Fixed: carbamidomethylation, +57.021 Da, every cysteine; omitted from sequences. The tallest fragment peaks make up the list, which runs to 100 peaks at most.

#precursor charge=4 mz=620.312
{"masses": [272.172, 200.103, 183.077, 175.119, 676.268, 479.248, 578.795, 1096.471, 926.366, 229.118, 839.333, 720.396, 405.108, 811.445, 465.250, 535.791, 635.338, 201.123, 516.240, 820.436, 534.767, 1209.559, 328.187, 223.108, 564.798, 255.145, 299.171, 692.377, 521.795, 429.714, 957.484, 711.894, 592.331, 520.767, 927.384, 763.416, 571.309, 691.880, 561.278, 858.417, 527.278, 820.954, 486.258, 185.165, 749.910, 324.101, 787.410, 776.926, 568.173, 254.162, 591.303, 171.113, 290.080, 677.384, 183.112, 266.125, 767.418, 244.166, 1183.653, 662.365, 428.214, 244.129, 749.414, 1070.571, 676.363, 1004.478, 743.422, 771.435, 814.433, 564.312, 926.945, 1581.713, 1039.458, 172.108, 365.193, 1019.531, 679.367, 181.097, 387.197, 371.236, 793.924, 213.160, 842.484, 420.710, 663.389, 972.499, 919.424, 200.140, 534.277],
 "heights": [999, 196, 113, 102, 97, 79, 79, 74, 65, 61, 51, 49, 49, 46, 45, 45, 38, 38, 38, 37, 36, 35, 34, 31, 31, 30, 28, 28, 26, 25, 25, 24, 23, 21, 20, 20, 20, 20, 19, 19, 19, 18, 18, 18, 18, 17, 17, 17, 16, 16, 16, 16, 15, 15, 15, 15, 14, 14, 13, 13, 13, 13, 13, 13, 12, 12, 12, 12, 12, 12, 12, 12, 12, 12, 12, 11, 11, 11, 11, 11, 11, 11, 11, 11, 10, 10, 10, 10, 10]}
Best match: AQVEVVHQAGHLLGLSYCEDPR 0.99
Modifications: only the fixed ones
Matched intensity: 74%
Bond coverage: 18 of 21
Species: Myxococcus xanthus
Ion assignments: 175.119 is y1; 272.172 is y2; 387.197 is y3; 516.240 is y4; 676.268 is y5; 839.333 is y6; 926.366 is y7; 1039.458 is y8; 1096.471 is y9; 1209.559 is y10; 858.417 is y15^2; 926.945 is y16^2; 200.103 is b2; 299.171 is b3; 428.214 is b4; 527.278 is b5; 763.416 is b7; 1019.531 is b10; 578.795 is b11^2; 635.338 is b12^2; 691.880 is b13^2; 720.396 is b14^2; 776.926 is b15^2; 820.436 is b16^2; 254.162 is y2-H2O; 255.145 is y2-NH3; 183.077 is b2-NH3; 811.445 is b16-H2O^2; 172.108 is a2; 171.113 is internal LG; 183.112 is internal LS-H2O; 201.123 is internal LS; 229.118 is internal VE; 266.125 is internal HQ; 290.080 is internal CE; 324.101 is internal YC; 328.187 is internal VEV; 365.193 is internal VHQ; 405.108 is internal CED; 568.173 is internal YCED; 692.377 is b13^2+i

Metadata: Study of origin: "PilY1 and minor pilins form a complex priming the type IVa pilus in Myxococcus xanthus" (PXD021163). The origin of the sample is Myxococcus xanthus DK 1622. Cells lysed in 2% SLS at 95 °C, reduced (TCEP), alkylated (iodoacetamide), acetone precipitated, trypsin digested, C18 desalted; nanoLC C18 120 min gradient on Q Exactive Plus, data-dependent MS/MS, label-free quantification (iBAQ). Digestion enzyme: trypsin.